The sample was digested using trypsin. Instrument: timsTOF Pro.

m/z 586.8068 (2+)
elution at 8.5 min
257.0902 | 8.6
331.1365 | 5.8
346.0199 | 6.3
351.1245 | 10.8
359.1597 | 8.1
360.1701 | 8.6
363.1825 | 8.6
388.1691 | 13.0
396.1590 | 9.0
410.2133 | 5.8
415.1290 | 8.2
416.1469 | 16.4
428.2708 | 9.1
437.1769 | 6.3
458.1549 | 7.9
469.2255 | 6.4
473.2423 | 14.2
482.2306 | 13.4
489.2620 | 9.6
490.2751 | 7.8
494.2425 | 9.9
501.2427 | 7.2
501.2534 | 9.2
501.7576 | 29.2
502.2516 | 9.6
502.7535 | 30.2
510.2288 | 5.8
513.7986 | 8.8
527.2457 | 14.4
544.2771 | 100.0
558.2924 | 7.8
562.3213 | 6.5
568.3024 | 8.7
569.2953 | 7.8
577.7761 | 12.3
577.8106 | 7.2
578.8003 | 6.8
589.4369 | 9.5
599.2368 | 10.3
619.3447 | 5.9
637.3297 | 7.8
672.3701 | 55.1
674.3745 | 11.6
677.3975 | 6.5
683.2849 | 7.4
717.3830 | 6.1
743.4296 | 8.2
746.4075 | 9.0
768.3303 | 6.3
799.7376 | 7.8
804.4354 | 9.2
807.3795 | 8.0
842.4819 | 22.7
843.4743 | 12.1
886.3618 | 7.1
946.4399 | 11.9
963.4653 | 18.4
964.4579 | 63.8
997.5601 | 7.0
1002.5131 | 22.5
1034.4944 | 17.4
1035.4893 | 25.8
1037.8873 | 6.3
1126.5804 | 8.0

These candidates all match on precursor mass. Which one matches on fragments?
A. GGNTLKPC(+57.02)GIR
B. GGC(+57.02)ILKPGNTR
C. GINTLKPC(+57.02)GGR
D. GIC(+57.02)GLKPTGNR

Best fit: D

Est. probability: 0.99
Ions assigned: 544.28 [y5] | 672.37 [y6] | 501.76 [y9²⁺] | 842.48 [y8] | 1002.51 [y9] | 388.17 [b4] | 501.25 [b5] | 360.17 [a4] | 558.29 [y10²⁺] | 577.81 [prec-H2O²⁺]